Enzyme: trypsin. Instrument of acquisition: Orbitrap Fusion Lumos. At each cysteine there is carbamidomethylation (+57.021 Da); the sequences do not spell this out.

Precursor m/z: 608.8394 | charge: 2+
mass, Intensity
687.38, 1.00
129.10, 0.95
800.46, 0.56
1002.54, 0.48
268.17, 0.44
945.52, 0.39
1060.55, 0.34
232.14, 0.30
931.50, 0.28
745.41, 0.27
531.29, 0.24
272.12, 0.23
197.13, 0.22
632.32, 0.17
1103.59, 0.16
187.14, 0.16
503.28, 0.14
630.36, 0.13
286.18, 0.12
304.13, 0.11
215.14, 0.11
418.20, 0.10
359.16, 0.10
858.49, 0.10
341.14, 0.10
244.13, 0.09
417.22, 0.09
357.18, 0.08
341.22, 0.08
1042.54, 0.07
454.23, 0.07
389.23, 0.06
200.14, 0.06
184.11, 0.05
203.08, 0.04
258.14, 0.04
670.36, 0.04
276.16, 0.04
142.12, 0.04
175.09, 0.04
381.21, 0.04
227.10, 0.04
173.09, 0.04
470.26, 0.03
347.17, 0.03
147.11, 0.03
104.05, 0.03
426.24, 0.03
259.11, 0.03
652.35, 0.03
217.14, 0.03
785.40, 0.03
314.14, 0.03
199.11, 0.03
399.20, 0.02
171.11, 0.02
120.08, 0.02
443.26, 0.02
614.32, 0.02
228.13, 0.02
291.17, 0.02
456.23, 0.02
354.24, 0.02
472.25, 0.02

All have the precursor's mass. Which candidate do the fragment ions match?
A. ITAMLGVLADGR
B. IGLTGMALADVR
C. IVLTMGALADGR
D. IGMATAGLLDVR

A, namely ITAMLGVLADGR. Matches (b and y ions) = 13 for A, 2 for B, 5 for C and 2 for D.

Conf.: confident
Fragment matches: y2 at 232.14; y3 at 347.17; y4 at 418.20; y5 at 531.29; y6 at 630.36; y7 at 687.38; y8 at 800.46; y9 at 931.50; y10 at 1002.54; y11 at 1103.59; b2 at 215.14; b3 at 286.18; b4 at 417.22; b2-H2O at 197.13; b3-H2O at 268.17; b4-H2O at 399.20; a2 at 187.14; int. LG at 171.11; int. TA at 173.09; int. AM-CO at 175.09; int. AM at 203.08; int. TAM at 304.13; int. GVLA at 341.22; int. LADG at 357.18; imm(M) at 104.05